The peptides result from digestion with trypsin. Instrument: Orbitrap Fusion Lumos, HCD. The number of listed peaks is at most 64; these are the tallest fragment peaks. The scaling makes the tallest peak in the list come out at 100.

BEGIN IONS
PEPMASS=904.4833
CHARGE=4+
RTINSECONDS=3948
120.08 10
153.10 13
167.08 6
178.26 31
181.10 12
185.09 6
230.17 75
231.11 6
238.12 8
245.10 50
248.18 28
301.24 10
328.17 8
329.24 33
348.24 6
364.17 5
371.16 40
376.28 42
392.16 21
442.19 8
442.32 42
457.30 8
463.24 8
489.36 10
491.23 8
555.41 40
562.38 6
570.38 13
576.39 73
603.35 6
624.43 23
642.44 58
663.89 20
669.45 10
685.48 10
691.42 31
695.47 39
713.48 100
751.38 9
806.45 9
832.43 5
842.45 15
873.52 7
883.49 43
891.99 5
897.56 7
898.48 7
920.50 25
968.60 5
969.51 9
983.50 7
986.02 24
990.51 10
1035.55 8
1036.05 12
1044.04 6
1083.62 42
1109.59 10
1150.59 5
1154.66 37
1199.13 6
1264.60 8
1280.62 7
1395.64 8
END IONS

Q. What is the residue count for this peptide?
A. A total of 27 residues.

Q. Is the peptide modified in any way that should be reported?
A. Yes; a TMT 6/10/11-plex tag on the N-terminus, oxidation on M12, a TMT 6/10/11-plex tag on K21, deamidation on N24 and a TMT 6/10/11-plex tag on K27.

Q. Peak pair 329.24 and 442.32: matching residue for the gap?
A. The residue mass of leucine or isoleucine (L/I) is 113.08, which matches the gap of 113.08.

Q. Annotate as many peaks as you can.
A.
mz,ion
376.28,y1 +K(tmt)
489.36,y2 +L
576.39,y3 +S
691.42,y4 +N(deam)
806.45,y5 +D
969.51,y6 +Y
663.89,y7++ +K(tmt)
842.45,y10++ +NQD
891.99,y11++ +V
920.50,y12++ +G
986.02,y13++ +M
1035.55,y14++ +V
329.24,b1 +(tmt)-V
442.32,b2 +I
555.41,b3 +I
642.44,b4 +S
713.48,b5 +A
897.56,b7 +PS
968.60,b8 +A
1083.62,b9 +D
1154.66,b10 +A
624.43,b4-H2O
695.47,b5-H2O
301.24,a1
685.48,a5
167.08,internal PS-H2O
185.09,internal PS
245.10,internal PM(ox)
371.16,internal PSAD
392.16,internal PM(ox)F
442.19,internal PSADA
491.23,internal PM(ox)FV
751.38,internal DK(tmt)YD
120.08,imm(F)
230.17,cleaved tag
1036.05,y14++ isotope

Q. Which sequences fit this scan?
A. (tmt)-VIISAPSADAPM(ox)FVMGVNQDK(tmt)YDN(deam)SLK(tmt), probability 85%; (tmt)-VIISAPSADAP(ox)MFVMGVNQDK(tmt)YDN(deam)SLK(tmt), probability 15%
Positional isomers that this scan does not fully resolve.